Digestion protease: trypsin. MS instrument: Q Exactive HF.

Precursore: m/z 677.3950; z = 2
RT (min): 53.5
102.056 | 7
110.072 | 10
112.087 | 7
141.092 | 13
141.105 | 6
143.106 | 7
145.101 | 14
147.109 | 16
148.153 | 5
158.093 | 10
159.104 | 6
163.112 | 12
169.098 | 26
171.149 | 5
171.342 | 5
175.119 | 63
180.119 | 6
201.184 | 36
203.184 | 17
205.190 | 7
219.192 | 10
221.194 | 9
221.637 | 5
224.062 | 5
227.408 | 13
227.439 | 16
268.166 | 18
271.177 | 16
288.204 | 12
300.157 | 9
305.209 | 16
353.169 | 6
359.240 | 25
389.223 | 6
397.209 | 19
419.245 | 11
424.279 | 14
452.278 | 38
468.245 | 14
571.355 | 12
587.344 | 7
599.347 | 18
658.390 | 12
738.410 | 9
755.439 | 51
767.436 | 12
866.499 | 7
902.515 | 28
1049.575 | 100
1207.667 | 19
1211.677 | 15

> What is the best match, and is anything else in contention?
[+304.2054]-FFPAVEALR
Conf.: 0.99

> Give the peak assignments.
175.12 -> y1; 288.20 -> y2; 359.24 -> y3; 587.34 -> y5; 658.39 -> y6; 755.44 -> y7; 902.52 -> y8; 452.28 -> b1; 599.35 -> b2; 767.44 -> b4; 866.50 -> b5; 158.09 -> y1-NH3; 271.18 -> y2-NH3; 738.41 -> y7-NH3; 424.28 -> a1; 571.36 -> a2; 169.10 -> internal PA; 268.17 -> internal PAV; 300.16 -> internal AVE; 397.21 -> internal PAVE; 468.25 -> internal PAVEA; 102.06 -> Imm-E; 112.09 -> Imm-R-NH3

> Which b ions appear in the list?
b1, b2, b4 and b5.

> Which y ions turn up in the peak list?
y1, y2, y3, y5, y6, y7 and y8.

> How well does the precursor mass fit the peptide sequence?
The calculated m/z is 677.3952, so the error is -0.4 ppm.